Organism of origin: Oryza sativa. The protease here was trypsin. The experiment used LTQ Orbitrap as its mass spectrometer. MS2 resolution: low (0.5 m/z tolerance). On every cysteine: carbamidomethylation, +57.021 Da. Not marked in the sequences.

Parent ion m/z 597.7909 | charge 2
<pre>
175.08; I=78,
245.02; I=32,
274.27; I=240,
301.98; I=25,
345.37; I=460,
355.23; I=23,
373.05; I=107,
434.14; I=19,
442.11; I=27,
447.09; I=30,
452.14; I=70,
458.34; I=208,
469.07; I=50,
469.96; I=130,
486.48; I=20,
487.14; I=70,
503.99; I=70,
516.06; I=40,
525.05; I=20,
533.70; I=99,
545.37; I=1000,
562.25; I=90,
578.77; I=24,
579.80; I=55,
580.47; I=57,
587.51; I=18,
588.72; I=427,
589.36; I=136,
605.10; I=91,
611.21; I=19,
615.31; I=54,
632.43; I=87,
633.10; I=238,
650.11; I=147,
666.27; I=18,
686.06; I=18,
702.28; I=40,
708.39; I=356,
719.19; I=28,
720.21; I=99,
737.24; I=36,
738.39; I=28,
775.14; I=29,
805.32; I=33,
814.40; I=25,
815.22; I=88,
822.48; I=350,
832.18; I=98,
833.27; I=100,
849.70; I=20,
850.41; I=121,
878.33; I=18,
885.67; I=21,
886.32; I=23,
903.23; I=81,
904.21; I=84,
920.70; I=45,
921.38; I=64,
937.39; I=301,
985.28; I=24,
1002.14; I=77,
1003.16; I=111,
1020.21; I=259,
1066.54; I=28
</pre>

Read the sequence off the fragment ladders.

From precursor m/z 597.7909 and charge 2+, the neutral mass comes to 1193.567 Da.

y-ion ladder, read starting at the C-terminus, from H2O plus a proton (19.018):
y1 175.08: +156.06 = R
y2 274.27: +99.19 = V
y3 345.37: +71.10 = A
y4 458.34: +112.97 = L/I
y5 545.37: +87.03 = S
y6 708.39: +163.02 = Y
y7 822.48: +114.09 = N
y8 937.39: +114.91 = D
y9 1066.54: +129.15 = E
Interval from the last y ion to the full peptide (MH+): 128.03 = a gap that could be K/Q, or A + G

Series: b; read from: N-terminus; start: a proton (1.007):
b(n) 373.05: +372.04 = possibly W + W
b(n) 487.14: +114.09 = N
b(n) 650.11: +162.97 = Y
b(n) 737.24: +87.13 = S
b(n) 850.41: +113.17 = L/I
b(n) 921.38: +70.97 = A
Subtract the last b ion from the whole peptide (MH+, less water): 255.18 = a gap that could be R + V

So far the sequence reads {128.03}EDNYSLAVR, with masses in place of the unread parts. I and L are not distinguished.

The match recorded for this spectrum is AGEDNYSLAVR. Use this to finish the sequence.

AG weighs 128.059, for the gap of 128.03.
The peptide's calculated mass is 1193.568 Da.

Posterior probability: 0.99
Peak assignments: 545.37 is y5 | 345.37 is y3 | 588.72 is precursor-H2O(2+) | 708.39 is y6 | 822.48 is y7 | 937.39 is y8 | 274.27 is y2 | 633.10 is b6-NH3 | 458.34 is y4 | 650.11 is b6 | 850.41 is b8 | 373.05 is b4 | 833.27 is b8-NH3 | 533.70 is y9(2+) | 720.21 is b7-NH3 | 832.18 is b8-H2O | 562.25 is y10(2+) | 632.43 is b6-H2O | 903.23 is b9-H2O | 175.08 is y1 | 487.14 is b5 | 921.38 is b9 | 737.24 is b7 | 719.19 is b7-H2O | 1066.54 is y9 | 355.23 is b4-H2O